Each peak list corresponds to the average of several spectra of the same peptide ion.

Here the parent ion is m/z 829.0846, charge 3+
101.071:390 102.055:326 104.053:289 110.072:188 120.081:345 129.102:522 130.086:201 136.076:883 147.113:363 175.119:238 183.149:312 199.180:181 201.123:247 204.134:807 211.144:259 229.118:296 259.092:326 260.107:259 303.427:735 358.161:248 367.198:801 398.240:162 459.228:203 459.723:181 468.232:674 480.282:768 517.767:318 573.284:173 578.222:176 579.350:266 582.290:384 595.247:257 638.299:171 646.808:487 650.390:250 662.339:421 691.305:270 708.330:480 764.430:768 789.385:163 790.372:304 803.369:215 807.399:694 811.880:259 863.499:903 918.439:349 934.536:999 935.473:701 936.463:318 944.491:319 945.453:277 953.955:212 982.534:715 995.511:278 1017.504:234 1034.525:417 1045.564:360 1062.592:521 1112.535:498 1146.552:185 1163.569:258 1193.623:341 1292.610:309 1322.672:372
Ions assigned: 147.11 y1, 204.13 y2, 367.20 y3, 480.28 y4, 579.35 y5, 650.39 y6, 764.43 y7, 863.50 y8, 934.54 y9, 1062.59 y10, 1322.67 y12, 595.25 b5, 708.33 b6, 807.40 b7, 468.23 b8++, 1034.53 b9, 517.77 b9++, 1163.57 b10, 582.29 b10++, 1292.61 b11, 646.81 b11++, 811.88 b14++, 918.44 b16++, 953.96 b17++, 129.10 y1-H2O, 130.09 y1-NH3, 1045.56 y10-NH3, 578.22 b5-NH3, 691.31 b6-NH3, 789.39 b7-H2O, 790.37 b7-NH3, 459.23 b8-H2O++, 459.72 b8-NH3++, 1017.50 b9-NH3, 1146.55 b10-NH3, 573.28 b10-H2O++, 638.30 b11-NH3++, 803.37 b14-NH3++, 101.07 a1, 201.12 internal VE-CO, 229.12 internal VE, 259.09 internal EE, 260.11 internal MQ, 358.16 internal VEE, 398.24 internal NAVL, 102.06 E immonium, 104.05 M immonium, 110.07 H immonium, 136.08 Y immonium
Putative IDs:
1) QEEHAIVQVEEMQAVNAVLYGK, 0.99
Chemical formula: C108H173N29O36S; Residues whose order the peaks leave open: Q1-A5

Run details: In terms of species, the sample is from Escherichia coli. The data were collected using HCD fragmentation.